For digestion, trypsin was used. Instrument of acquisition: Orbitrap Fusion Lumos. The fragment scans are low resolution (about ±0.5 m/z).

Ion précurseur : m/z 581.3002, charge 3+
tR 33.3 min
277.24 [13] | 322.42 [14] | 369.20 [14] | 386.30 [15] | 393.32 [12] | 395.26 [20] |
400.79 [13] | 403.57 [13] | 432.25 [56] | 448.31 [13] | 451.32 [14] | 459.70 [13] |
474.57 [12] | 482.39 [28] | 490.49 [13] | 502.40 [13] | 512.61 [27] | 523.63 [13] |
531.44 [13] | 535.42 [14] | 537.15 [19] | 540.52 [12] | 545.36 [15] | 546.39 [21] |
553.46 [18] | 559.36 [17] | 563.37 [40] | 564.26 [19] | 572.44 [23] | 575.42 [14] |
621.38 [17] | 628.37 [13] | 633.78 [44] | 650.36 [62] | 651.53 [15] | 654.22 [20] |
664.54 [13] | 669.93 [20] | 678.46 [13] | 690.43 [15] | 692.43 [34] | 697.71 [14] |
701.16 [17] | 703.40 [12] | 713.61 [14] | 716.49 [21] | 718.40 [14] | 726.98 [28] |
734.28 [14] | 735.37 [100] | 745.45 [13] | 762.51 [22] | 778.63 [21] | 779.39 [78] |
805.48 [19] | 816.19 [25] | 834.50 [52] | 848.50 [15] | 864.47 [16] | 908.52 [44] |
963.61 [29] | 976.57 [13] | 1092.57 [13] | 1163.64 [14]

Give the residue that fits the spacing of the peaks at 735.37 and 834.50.
Subtraction gives 99.13, which matches the residue mass of valine (V) (99.07).

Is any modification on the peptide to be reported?
No, none.

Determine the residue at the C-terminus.
R, arginine.

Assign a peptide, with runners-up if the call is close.
ALHAVENVEEAFGVTR [0.99]

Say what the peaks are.
393.32 → b4
432.25 → y4
482.39 → b9++
575.42 → precursor-H2O+++
621.38 → b6
650.36 → y6
651.53 → y6 isotope
735.37 → b7
779.39 → y7
834.50 → b8
908.52 → y8
1092.57 → b10
1163.64 → b11

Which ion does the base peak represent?
m/z 735.37 = b7; the first 7 residues (ALHAVEN), charge 1+.

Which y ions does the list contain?
y4, y6, y7 and y8.

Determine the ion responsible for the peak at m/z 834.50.
The ion observed at m/z 834.50 is b8. It represents the first 8 residues (ALHAVENV), charge 1+.